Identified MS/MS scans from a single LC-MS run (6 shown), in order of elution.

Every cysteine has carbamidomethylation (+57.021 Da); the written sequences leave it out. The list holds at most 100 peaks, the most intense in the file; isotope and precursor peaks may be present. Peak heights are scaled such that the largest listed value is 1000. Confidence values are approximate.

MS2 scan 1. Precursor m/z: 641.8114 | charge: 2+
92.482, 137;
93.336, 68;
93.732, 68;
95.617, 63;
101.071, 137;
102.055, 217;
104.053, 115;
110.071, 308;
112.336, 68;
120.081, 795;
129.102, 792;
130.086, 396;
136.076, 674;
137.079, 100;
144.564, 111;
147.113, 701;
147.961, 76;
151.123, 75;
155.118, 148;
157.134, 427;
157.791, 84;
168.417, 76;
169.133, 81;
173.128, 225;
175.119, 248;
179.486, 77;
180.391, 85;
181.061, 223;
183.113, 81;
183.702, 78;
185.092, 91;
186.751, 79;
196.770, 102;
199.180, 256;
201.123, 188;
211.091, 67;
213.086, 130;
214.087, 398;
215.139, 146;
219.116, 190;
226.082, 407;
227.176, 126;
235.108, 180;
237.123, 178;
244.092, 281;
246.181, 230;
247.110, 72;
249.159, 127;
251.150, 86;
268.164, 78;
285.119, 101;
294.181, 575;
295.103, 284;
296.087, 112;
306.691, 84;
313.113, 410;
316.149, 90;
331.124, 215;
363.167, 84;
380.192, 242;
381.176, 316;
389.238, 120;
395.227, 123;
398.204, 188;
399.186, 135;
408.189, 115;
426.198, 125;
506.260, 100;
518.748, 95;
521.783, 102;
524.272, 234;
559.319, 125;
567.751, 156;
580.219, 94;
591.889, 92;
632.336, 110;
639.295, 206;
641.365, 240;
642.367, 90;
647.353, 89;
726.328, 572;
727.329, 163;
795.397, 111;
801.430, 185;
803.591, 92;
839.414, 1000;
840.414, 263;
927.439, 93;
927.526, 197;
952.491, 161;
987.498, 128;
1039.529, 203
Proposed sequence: ENSILSDETFK (0.99)
Modifications: none; Molecular formula: C55H87N13O22; Error: -0.5 ppm; Source protein: CMP-N-acetylneuraminate-beta-galactosamide-alpha-2,3-sialyltransferase 1 (LOC127357614, A0A8C4H1N4); Protein positions: 84-94; Species: Dicentrarchus labrax
Annotated peaks: 839.414: y7 | 120.081: immonium F | 129.102: y1-H2O | 147.113: y1 | 294.181: y2 | 726.328: y6 | 313.113: b3-H2O | 226.082: b2-H2O | 130.086: y1-NH3 | 244.092: b2 | 840.414: y7 M+1 | 524.272: y4 | 102.055: a1 | 331.124: b3 | 639.295: y5 | 1039.529: y9 | 727.329: y6 M+1 | 952.491: y8 | 426.198: b4-H2O | 395.227: y3 | 506.260: y4-H2O | 316.149: internal-LSD

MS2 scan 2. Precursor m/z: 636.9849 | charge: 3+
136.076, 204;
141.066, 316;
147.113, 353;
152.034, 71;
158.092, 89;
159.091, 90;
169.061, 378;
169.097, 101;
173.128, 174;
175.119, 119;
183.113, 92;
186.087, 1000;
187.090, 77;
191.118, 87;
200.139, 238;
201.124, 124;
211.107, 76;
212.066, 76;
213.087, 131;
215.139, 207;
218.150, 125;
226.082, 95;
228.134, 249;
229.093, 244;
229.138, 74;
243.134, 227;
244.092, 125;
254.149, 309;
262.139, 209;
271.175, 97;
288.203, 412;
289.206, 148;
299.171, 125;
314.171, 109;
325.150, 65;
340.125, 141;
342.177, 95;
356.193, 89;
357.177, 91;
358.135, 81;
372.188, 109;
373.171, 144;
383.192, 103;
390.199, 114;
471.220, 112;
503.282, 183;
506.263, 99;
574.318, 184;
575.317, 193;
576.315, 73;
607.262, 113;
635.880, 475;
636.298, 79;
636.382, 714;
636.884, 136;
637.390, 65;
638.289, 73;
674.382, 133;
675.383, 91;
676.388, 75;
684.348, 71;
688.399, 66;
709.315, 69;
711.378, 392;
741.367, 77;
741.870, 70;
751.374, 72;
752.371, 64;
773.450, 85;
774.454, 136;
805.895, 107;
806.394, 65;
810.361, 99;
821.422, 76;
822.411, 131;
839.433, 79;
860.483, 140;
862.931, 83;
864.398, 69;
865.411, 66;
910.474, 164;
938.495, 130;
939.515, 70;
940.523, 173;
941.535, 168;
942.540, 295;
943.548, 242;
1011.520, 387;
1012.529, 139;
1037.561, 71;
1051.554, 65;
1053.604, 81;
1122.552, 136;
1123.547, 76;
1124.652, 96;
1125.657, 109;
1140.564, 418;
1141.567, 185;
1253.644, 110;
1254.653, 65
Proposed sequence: ANLENNLETAQHALQDK (0.99)
Modifications: none; Molecular formula: C79H129N25O30; Error: -0.4 ppm; Source protein: Early endosome antigen 1 (eea1, A0A8C4NWS6); Protein positions: 652-668; Species: Dicentrarchus labrax
Annotated peaks: 186.087: b2 | 1140.564: y10 | 711.378: y6 | 1011.520: y9 | 169.061: b2-NH3 | 147.113: y1 | 228.134: internal-NL | 229.093: internal-NN | 200.139: internal-NL-CO | 243.134: internal-LE | 262.139: y2 | 215.139: internal-LE-CO | 1141.567: y10 M+1 | 574.318: y5 | 503.282: y4 | 910.474: y8 | 373.171: y3-NH3 | 340.125: internal-ENN-H2O | 1012.529: y9 M+1 | 1122.552: y10-H2O | 822.411: y7-NH3 | 244.092: internal-EN | 299.171: b3 | 390.199: y3 | 471.220: internal-NLEN | 1253.644: y11 | 372.188: y3-H2O | 805.895: y14++ | 506.263: y9++ | 271.175: a3 | 226.082: internal-EN-H2O | 342.177: internal-NNL | 357.177: internal-NLE | 356.193: y6++ | 158.092: a2 | 358.135: internal-ENN | 839.433: y7 | 741.367: y13++ | 187.090: b2 M+1 | 821.422: y7-H2O | 1123.547: y10-H2O M+1 | 229.138: internal-NL M+1 | 751.374: b7-H2O | 684.348: y12++ | 741.870: y13++ M+1 | 806.394: y14++ M+1 | 1254.653: y11 M+1 | 752.371: b7-H2O M+1

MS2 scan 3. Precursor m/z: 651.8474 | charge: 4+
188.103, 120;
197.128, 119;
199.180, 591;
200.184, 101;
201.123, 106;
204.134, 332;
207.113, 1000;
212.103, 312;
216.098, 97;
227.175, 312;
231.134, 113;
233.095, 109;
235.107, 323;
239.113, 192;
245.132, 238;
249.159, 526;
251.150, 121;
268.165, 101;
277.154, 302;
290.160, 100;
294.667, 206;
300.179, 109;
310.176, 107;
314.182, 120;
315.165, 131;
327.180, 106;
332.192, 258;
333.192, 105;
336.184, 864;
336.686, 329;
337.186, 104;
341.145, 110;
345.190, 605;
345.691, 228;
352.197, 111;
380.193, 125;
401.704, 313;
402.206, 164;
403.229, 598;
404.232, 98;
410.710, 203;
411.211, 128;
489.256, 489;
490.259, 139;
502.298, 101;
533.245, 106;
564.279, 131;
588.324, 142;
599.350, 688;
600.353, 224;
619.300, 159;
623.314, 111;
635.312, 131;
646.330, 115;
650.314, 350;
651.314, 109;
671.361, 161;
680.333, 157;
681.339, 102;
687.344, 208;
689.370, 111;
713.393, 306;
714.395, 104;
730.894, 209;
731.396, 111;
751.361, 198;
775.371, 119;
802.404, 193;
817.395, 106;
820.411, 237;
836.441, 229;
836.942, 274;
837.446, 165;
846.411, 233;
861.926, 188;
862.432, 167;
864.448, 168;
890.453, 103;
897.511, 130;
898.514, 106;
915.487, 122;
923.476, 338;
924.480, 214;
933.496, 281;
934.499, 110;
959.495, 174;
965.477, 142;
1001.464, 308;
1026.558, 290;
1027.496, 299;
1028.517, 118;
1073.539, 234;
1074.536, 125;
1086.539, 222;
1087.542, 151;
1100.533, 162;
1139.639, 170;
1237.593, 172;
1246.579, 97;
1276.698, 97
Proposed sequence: HTLHVTMLPNPSHLEAINPVAQGK (0.99)
Modifications: none; Molecular formula: C115H186N34O33S; Error: -1.4 ppm
Annotated peaks: 336.184: b6-H2O++ | 599.350: y6 | 345.190: b6++ | 403.229: y4 | 489.256: b4 | 204.134: y2 | 336.686: b6-H2O++ M+1 | 401.704: b7-H2O++ | 212.103: internal-PN | 713.393: y7 | 1026.558: y10 | 933.496: b8 | 836.942: y16++ M+1 | 332.192: y3 | 245.132: b4++ | 820.411: b7 | 836.441: y16++ | 345.691: b6++ M+1 | 600.353: y6 M+1 | 730.894: y14++ | 294.667: b5++ | 410.710: b7++ | 802.404: b7-H2O | 239.113: b2 | 1139.639: y11 | 837.446: y16++ M+2 | 402.206: b7-H2O++ M+1 | 671.361: b6-H2O | 588.324: b5 | 490.259: b4 M+1 | 564.279: internal-PSHLE | 315.165: y3-NH3 | 635.312: internal-PSHLEA | 897.511: y9 | 411.211: b7++ M+1 | 380.193: internal-HLE | 915.487: b8-H2O | 251.150: internal-LH | 314.182: y3-H2O | 197.128: internal-PV | 646.330: internal-PNPSHL | 689.370: b6 | 731.396: y14++ M+1 | 352.197: b3 | 934.499: b8 M+1 | 300.179: y6++ | 233.095: internal-TM | 201.123: internal-VT | 533.245: internal-PNPSH | 898.514: y9 M+1 | 333.192: y3 M+1 | 714.395: y7 M+1 | 337.186: b6-H2O++ M+2 | 502.298: y5 | 268.165: internal-PVA | 404.232: y4 M+1 | 1276.698: y12

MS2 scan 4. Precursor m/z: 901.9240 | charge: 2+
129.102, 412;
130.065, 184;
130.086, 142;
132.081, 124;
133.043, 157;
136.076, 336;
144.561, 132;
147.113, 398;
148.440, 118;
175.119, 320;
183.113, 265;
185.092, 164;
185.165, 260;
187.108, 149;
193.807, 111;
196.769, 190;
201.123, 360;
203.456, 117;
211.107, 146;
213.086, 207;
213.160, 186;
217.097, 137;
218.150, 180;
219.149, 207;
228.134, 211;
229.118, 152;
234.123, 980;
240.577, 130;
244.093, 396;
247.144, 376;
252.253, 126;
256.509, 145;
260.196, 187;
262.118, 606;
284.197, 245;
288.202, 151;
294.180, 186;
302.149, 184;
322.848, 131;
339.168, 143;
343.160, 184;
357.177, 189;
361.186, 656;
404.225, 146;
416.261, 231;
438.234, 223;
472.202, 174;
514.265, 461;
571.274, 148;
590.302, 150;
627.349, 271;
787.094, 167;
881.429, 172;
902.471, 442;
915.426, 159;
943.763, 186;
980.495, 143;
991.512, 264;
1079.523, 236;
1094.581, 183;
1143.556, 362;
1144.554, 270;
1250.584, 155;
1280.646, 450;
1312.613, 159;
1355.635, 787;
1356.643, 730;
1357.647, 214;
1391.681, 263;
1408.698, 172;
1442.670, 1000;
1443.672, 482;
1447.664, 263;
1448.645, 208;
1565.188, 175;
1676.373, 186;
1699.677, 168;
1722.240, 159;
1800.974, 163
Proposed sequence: NFVSPDYVQYWTQR (0.90)
Modifications: none; Molecular formula: C84H115N21O24; Error: -5.0 ppm; Source protein: Glycerophosphodiester phosphodiesterase 1 (gde1, A0A8P4K575); Protein positions: 282-295; Species: Dicentrarchus labrax
Annotated peaks: 1442.670: y11 | 234.123: a2 | 1355.635: y10 | 1356.643: y10 M+1 | 361.186: b3 | 262.118: b2 | 1443.672: y11 M+1 | 1143.556: y8 | 136.076: immonium Y | 175.119: y1 | 1144.554: y8 M+1 | 1357.647: y10 M+2 | 881.429: y6 | 590.302: y4 | 404.225: y3 | 980.495: y7

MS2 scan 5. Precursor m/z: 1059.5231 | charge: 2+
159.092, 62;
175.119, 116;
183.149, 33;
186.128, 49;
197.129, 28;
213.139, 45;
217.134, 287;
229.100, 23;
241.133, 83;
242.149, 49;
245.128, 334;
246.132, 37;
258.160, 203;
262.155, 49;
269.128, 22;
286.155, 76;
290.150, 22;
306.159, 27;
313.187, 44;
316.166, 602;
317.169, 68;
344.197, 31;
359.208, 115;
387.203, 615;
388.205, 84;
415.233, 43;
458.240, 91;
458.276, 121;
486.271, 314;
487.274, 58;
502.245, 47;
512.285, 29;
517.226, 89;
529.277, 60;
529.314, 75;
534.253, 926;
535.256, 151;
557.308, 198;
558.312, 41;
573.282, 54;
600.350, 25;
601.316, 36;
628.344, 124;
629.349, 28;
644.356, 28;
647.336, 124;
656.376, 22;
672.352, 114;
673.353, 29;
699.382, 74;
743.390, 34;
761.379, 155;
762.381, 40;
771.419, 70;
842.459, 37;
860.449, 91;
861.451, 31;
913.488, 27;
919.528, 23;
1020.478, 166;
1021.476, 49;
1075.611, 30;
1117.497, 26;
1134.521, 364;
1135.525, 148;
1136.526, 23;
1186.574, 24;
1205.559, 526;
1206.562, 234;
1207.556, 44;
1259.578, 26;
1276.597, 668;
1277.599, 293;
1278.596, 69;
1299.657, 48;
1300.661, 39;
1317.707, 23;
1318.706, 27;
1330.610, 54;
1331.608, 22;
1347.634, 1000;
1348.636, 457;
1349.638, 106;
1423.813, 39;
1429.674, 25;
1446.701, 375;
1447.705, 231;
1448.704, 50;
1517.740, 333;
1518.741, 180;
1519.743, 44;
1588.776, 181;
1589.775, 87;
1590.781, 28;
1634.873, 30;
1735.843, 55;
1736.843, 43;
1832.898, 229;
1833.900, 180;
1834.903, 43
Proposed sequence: WVPFAAVAAANCVNIPMMR (0.99)
Modifications: only the fixed ones; Molecular formula: C95H148N26O23S3; Error: -2.7 ppm; Source protein: Sidoreflexin (sfxn2, A0A8C4INY6); Protein positions: 176-194; Species: Dicentrarchus labrax
Annotated peaks: 1347.634: y12 | 534.253: y4 | 1276.597: y11 | 387.203: internal-PFAA | 316.166: internal-PFA | 1205.559: y10 | 1348.636: y12 M+1 | 1446.701: y13 | 1134.521: y9 | 245.128: internal-PF | 1517.740: y14 | 486.271: internal-PFAAV | 1277.599: y11 M+1 | 217.134: internal-PF-CO | 1206.562: y10 M+1 | 1447.705: y13 M+1 | 1832.898: y17 | 258.160: a2 | 557.308: internal-PFAAVA | 1588.776: y15 | 1833.900: y17 M+1 | 1518.741: y14 M+1 | 1020.478: y8 | 761.379: y6 | 535.256: y4 M+1 | 1135.525: y9 M+1 | 647.336: y5 | 175.119: y1 | 672.352: b6 | 1349.638: y12 M+2 | 860.449: y7 | 517.226: y4-NH3 | 1589.775: y15 M+1 | 388.205: internal-PFAA M+1 | 286.155: b2 | 771.419: b7 | 1278.596: y11 M+2 | 317.169: internal-PFA M+1 | 159.092: immonium W | 487.274: internal-PFAAV M+1 | 1735.843: y16 | 1330.610: y12-NH3 | 1448.704: y13 M+2 | 1021.476: y8 M+1 | 242.149: internal-AAV | 313.187: internal-AAVA | 1519.743: y14 M+2 | 1207.556: y10 M+2 | 1736.843: y16 M+1 | 1834.903: y17 M+2 | 415.233: internal-VPFA | 558.312: internal-PFAAVA M+1 | 762.381: y6 M+1 | 246.132: internal-PF M+1 | 842.459: b8 | 601.316: b5 | 344.197: internal-VPF | 861.451: y7 M+1 | 673.353: b6 M+1 | 644.356: a6 | 197.129: internal-VP | 1590.781: y15 M+2 | 306.159: y2 | 913.488: b9 | 1259.578: y11-NH3 | 1117.497: y9-NH3 | 1429.674: y13-NH3 | 1136.526: y9 M+2 | 229.100: internal-PM | 1331.608: y12-NH3 M+1 | 290.150: internal-FAA

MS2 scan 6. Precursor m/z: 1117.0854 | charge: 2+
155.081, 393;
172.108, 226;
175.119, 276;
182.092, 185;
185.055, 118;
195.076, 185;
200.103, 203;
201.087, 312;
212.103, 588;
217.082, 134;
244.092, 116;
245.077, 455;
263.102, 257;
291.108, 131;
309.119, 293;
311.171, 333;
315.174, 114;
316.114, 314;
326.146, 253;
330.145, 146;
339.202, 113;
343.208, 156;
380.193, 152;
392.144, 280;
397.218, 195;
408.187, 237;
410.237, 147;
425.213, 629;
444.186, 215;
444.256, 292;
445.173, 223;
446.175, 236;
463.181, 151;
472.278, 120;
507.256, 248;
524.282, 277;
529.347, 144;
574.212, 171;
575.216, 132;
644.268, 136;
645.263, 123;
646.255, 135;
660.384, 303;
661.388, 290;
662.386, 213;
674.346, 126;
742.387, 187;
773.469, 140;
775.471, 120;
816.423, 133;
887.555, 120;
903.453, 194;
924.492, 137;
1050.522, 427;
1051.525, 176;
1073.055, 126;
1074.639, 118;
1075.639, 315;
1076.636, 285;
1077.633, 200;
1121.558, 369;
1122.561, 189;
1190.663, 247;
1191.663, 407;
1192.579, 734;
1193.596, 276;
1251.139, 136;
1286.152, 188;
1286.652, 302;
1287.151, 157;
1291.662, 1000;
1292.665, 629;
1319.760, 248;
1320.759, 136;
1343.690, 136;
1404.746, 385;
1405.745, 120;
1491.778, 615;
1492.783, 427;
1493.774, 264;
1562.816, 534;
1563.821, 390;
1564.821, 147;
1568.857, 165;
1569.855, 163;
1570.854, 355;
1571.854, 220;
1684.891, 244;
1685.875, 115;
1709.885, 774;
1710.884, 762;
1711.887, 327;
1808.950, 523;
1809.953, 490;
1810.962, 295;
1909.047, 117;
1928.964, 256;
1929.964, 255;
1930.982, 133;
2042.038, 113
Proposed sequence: NPNVVFASIVAAFSAATETPAR (0.99)
Modifications: none; Molecular formula: C100H157N27O31; Error: +1.1 ppm; Source protein: Adenylate kinase 2, mitochondrial (AK2, A0A8C4GWE1); Protein positions: 217-238; Species: Dicentrarchus labrax
Annotated peaks: 1291.662: y13 | 1709.885: y17 | 1710.884: y17 M+1 | 425.213: b4 | 1292.665: y13 M+1 | 1491.778: y15 | 212.103: b2 | 1562.816: y16 | 1808.950: y18 | 1809.953: y18 M+1 | 1492.783: y15 M+1 | 1050.522: y10 | 1563.821: y16 M+1 | 1404.746: y14 | 1121.558: y11 | 311.171: internal-PNV | 1711.887: y17 M+2 | 1810.962: y18 M+2 | 309.119: b3-NH3 | 444.256: y4 | 524.282: b5 | 175.119: y1 | 1493.774: y15 M+2 | 326.146: b3 | 507.256: b5-NH3 | 408.187: b4-NH3 | 397.218: a4 | 903.453: y9 | 1122.561: y11 M+1 | 742.387: b7 | 195.076: b2-NH3 | 1051.525: y10 M+1 | 343.208: y3 | 410.237: internal-PNVV | 1564.821: y16 M+2 | 924.492: b9-H2O | 816.423: y8 | 674.346: y6 | 1405.745: y14 M+1

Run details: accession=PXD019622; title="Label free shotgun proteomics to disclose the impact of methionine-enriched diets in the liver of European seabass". Taxon: Dicentrarchus labrax. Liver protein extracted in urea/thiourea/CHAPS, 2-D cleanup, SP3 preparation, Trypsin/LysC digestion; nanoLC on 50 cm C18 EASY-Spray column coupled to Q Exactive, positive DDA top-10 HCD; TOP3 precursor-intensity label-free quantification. Experimental condition: material: liver; time: 85 days of feeding. Proteolytic enzyme: trypsin. Data were collected on Q Exactive.